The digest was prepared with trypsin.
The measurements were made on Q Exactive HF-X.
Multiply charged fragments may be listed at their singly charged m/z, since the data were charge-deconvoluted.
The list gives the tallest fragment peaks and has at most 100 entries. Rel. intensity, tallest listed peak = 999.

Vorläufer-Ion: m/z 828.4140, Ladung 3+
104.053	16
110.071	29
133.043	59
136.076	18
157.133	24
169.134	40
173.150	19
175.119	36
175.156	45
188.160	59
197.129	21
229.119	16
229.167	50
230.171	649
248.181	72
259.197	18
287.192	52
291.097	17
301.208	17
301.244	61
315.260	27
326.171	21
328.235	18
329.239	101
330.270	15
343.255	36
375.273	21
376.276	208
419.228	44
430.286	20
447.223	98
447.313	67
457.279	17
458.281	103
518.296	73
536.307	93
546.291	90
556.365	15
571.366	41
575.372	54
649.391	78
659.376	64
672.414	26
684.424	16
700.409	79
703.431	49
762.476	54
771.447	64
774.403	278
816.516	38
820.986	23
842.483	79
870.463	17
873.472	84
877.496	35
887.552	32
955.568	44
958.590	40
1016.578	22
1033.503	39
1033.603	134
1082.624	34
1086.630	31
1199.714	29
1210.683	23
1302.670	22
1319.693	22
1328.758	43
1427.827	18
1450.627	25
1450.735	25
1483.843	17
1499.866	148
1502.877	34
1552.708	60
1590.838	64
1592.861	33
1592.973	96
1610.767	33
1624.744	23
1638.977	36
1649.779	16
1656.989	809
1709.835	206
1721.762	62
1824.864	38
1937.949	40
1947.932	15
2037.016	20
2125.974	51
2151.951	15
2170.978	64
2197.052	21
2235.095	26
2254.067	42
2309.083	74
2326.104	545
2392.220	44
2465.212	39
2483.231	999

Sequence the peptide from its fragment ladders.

Precursor record: m/z 828.4140 | charge 3+ | neutral mass 2482.220 Da.

y ladder, starting at 19.018 for water plus a proton, read from the C-terminus:
y1 376.276: +357.258 = K(+229.16)
y2 536.307: +160.031 = C(+57.02)
y3 649.391: +113.084 = L/I
y4 762.476: +113.085 = L/I
y5 877.496: +115.020 = D
y6 1033.603: +156.107 = R
y 1319.693: +286.090 = an unresolved gap
y 1450.735: +131.042 = M
y 1610.767: +160.032 = C(+57.02)
y 1709.835: +99.068 = V
y 1824.864: +115.029 = D
y 1937.949: +113.085 = L/I
y 2037.016: +99.067 = V
y 2197.052: +160.036 = C(+57.02)
What is left from the last y ion to MH+: 286.18 = G with the terminal +229.16

b series, read from the N-terminus, starting from a proton (1.007):
b1 287.192: +286.185 = G with the terminal +229.16
b2 447.223: +160.031 = C(+57.02)
b3 546.291: +99.068 = V
b4 659.376: +113.085 = L/I
b5 774.403: +115.027 = D
b6 873.472: +99.069 = V
b7 1033.503: +160.031 = C(+57.02)
b 1450.627: +417.124 = an unresolved gap
b 1721.762: +271.135 = possibly D + R
b 1947.932: +226.170 = perhaps L/I + L/I
Mass difference, last b ion to MH+ minus H2O: 517.28 = possibly C(+57.02) + K(+229.16)

So far the sequence reads [TMT6plex]-GC[Carbamidomethyl]VLDVC[Carbamidomethyl]M<gap 286.090>RDLLC[Carbamidomethyl]K[TMT6plex], with masses in place of the unread parts. Each L may be isoleucine.

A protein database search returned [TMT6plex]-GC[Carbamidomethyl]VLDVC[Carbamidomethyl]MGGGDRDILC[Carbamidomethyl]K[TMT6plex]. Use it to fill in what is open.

Gap 286.090 -> GGGD (286.091)
The peptide's calculated mass is 2482.221 Da.

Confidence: firm
Interpreted peaks:
  104.053 immonium M
  133.043 immonium C(cam)
  230.171 cleaved tag
  259.197 a1
  287.192 b1
  376.276 y1
  419.228 a2
  447.223 b2
  518.296 a3
  536.307 y2
  546.291 b3
  649.391 y3
  659.376 b4
  762.476 y4
  774.403 b5
  873.472 b6
  877.496 y5
  1016.578 y6-NH3
  1033.503 b7
  1033.603 y6
  1302.670 y10-NH3
  1319.693 y10
  1450.627 b12
  1450.735 y11
  1610.767 y12
  1709.835 y13
  1721.762 b14
  1824.864 y14
  1937.949 y15
  1947.932 b16
  2037.016 y16
  2197.052 y17
  2483.231 prec